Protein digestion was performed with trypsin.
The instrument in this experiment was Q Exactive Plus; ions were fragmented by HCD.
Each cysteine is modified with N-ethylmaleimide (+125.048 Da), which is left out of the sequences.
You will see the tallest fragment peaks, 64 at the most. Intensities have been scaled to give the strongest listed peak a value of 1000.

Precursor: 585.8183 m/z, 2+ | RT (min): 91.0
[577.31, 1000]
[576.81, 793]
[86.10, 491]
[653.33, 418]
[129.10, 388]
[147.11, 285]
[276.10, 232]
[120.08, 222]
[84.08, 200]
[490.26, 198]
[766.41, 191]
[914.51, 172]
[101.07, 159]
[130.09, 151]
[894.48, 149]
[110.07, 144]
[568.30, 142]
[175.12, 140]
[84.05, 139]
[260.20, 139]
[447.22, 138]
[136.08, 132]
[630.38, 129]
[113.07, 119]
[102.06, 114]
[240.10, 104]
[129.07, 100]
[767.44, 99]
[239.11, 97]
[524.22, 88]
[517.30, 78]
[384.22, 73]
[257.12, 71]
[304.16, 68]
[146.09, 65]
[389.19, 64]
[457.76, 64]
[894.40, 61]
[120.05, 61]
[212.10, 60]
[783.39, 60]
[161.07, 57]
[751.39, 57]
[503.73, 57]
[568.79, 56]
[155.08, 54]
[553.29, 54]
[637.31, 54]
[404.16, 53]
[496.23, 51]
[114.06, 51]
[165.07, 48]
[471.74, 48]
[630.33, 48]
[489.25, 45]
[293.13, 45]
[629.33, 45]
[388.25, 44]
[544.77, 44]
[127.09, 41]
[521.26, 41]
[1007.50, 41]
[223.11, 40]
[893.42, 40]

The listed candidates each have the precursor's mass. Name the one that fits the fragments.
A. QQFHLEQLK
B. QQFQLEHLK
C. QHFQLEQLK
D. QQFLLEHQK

The answer is A, QQFHLEQLK. Per candidate, the matched b and y ions number 11 for A, 7 for B, 6 for C and 6 for D.

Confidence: confident
Annotated peaks:
* 84.05 = Imm-E-H2O
* 84.08 = Imm-K-NH3
* 86.10 = Imm-L/I
* 101.07 = a1
* 102.06 = Imm-E
* 110.07 = Imm-H
* 120.08 = Imm-F
* 129.10 = y1-H2O
* 130.09 = y1-NH3
* 147.11 = y1
* 239.11 = b2-H2O
* 240.10 = b2-NH3
* 257.12 = b2
* 260.20 = y2
* 384.22 = y6++
* 388.25 = y3
* 447.22 = b7-H2O++
* 457.76 = y7++
* 517.30 = y4
* 524.22 = b4-NH3
* 576.81 = prec-H2O++
* 577.31 = prec-NH3++
* 630.38 = y5
* 637.31 = b5-NH3
* 767.44 = y6
* 783.39 = b6
* 893.42 = b7-H2O
* 914.51 = y7
* 1007.50 = b8-NH3